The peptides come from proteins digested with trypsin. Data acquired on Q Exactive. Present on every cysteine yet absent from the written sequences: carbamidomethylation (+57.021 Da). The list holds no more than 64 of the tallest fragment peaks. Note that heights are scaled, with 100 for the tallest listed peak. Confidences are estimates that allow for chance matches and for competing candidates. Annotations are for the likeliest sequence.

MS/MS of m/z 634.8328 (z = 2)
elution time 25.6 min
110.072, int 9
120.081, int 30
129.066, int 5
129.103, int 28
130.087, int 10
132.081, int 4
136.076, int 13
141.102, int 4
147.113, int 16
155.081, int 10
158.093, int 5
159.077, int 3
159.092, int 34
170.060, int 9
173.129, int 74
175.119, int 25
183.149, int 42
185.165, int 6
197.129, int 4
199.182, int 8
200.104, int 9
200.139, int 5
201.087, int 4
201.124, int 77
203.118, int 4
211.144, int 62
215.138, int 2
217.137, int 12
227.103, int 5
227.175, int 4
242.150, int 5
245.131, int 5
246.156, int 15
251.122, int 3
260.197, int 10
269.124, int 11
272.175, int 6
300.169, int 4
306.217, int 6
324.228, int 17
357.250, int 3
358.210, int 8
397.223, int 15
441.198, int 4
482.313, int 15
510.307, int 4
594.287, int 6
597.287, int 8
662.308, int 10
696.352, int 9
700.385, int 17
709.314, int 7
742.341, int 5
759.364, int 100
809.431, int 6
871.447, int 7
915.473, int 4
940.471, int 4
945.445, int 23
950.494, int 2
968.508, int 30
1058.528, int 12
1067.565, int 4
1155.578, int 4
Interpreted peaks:
ion	m/z
y1	175.12
y2	246.16
y6	662.31
y7	759.36
y8	945.45
y9	1058.53
y10	1155.58
b2	211.14
b3	324.23
b4	510.31
y1-NH3	158.09
y3-NH3	300.17
y7-NH3	742.34
b3-H2O	306.22
a2	183.15
a4	482.31
EA internal	201.09
PLW internal	397.22
Imm-W	159.09
Leading candidate: LPLWPSEEAAR
Estimated probability: 99%
Alternatives: n/a
Mods: none
Elemental formula: C58H89N15O17
Error: -4.0 ppm
Explained intensity: 44%
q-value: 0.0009
Residues whose order the peaks leave open: S6-A9
Likely interfering peptide: AGAEMLVMAYGR [z=2] - b2 129.07, b3 200.10, y6 696.35, y7 809.43, y8 940.47